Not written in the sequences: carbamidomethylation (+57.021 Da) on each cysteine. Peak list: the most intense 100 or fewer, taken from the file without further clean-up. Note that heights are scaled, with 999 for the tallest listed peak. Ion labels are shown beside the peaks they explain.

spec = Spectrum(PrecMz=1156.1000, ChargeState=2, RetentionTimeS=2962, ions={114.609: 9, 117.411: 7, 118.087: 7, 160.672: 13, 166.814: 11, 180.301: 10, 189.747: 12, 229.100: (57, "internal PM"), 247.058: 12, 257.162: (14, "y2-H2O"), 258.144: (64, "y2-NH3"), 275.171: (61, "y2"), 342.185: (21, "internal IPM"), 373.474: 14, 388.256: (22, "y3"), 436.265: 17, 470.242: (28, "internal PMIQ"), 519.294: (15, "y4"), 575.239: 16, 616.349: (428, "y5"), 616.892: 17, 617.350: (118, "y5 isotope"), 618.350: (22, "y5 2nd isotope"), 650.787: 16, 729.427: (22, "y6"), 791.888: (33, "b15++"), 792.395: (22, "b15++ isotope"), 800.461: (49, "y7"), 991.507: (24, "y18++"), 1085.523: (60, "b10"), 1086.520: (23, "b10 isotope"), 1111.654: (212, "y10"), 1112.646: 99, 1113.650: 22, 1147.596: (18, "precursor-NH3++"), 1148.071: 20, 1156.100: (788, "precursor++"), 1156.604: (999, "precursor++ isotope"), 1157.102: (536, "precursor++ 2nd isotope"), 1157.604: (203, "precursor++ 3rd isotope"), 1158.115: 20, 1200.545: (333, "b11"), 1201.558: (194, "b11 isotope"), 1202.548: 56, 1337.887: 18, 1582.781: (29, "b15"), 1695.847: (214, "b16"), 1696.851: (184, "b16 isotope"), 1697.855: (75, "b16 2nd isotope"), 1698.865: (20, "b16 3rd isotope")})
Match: SLEERENAGVDPTLAIPMIQK
P(correct): 90%
Chemical formula: C99H167N27O34S
Monoisotopic mass: 2310.1889 Da
Mass error: -1.5 ppm
Explained intensity: 92%
Backbone bonds with an ion: 9 of 20
Source protein: G-patch domain and KOW motifs-containing protein (GPKOW, Q92917)
Residues: 115-135
Taxon: Homo sapiens
Precursor neutral mass: 2310.185 Da

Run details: Sample organism: Homo sapiens. Protease for the digest: trypsin. The fragmentation method was HCD.